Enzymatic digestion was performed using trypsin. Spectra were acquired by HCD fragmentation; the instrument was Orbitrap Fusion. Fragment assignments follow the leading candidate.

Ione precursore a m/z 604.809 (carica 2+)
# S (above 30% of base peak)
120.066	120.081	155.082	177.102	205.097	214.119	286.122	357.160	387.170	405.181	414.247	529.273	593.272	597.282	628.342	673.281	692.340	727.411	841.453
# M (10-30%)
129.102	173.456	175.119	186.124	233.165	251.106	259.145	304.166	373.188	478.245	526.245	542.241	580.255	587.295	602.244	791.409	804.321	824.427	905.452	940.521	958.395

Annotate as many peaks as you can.
175.119 y1 +R, 478.245 y4 +M(ox)VG, 593.272 y5 +D, 692.340 y6 +V, 791.409 y7 +V, 905.452 y8 +N, 205.097 b2 +GF, 304.166 b3 +V, 414.247 y4-CH4SO, 529.273 y5-CH4SO, 628.342 y6-CH4SO, 727.411 y7-CH4SO, 841.453 y8-CH4SO, 940.521 y9-CH4SO, 177.102 a2, 120.081 Imm-F

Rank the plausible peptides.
{"GFVNVVDM(ox)VGR": "99%"}